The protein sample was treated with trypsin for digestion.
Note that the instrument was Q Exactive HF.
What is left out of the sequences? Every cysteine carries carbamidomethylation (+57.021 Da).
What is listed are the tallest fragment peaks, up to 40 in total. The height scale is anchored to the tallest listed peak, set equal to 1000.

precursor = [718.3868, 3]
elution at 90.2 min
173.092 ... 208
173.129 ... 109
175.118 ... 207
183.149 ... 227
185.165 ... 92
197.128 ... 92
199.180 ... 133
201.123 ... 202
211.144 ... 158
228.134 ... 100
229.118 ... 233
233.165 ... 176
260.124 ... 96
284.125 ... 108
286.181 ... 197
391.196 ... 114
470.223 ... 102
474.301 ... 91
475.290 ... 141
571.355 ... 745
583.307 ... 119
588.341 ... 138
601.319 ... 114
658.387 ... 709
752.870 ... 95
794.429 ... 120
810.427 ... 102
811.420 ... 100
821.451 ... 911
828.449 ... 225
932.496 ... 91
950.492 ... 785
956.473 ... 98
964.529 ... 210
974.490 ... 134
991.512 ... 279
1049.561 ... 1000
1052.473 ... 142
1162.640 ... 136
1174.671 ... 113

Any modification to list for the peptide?
No, none to report.

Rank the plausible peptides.
* TASIDILNYIVEYSPSVIR (prob. 0.99)

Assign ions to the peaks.
175.118 → y(1)
474.301 → y(4)
571.355 → y(5)
286.181 → y(5) 2+
658.387 → y(6)
821.451 → y(7)
950.492 → y(8)
1049.561 → y(9)
1162.640 → y(10)
173.092 → b(2)
260.124 → b(3)
601.319 → b(6)
828.449 → b(8)
991.512 → b(9)
470.223 → b(5)-H2O
583.307 → b(6)-H2O
810.427 → b(8)-H2O
811.420 → b(8)-NH3
974.490 → b(9)-NH3
173.129 → int. SI-CO
201.123 → int. SI
228.134 → int. LN
229.118 → int. ID
391.196 → int. LNY